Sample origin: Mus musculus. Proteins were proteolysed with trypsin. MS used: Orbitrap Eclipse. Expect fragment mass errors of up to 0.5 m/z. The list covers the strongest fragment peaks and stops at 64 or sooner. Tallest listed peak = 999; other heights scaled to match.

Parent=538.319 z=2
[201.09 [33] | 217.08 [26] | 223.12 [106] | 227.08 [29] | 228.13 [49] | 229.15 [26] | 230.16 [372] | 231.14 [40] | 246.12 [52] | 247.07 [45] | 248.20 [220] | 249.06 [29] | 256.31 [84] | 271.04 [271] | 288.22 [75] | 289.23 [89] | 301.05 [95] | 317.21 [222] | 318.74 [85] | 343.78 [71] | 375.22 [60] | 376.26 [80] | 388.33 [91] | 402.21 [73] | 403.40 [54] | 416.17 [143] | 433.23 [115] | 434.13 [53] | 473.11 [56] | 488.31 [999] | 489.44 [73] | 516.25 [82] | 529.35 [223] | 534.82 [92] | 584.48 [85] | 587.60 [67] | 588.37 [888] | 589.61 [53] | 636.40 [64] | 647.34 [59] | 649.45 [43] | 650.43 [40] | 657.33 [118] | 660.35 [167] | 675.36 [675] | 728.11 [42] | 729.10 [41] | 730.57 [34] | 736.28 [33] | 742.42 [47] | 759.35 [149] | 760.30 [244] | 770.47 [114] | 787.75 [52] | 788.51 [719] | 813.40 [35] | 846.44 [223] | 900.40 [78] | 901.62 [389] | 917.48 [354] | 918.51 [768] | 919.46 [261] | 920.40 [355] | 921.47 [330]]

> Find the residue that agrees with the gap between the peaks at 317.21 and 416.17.
The gap equals 98.96 and corresponds to valine (V), which has a residue mass of 99.07.

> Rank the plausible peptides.
(tmt)-SVGDSLLR
Certainty: 0.99

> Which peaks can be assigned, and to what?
{"288.22": "y2", "289.23": "a1", "317.21": "b1", "388.33": "a2", "416.17": "b2", "488.31": "y4", "489.44": "y4 M+1", "529.35": "precursor-H2O++", "588.37": "b4", "647.34": "a5", "657.33": "b5-H2O", "660.35": "y6", "675.36": "b5", "742.42": "y7-NH3", "759.35": "y7", "770.47": "b6-H2O", "788.51": "b6", "901.62": "b7"}

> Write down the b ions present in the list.
b1, b2, b4, b5, b6 and b7.

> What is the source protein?
Cation-independent mannose-6-phosphate receptor (Igf2r, Q07113), residues 90 to 97.

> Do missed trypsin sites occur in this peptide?
None present.

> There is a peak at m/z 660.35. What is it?
The ion y6 gives the peak at m/z 660.35; it corresponds to the last 6 residues (GDSLLR), charge 1+.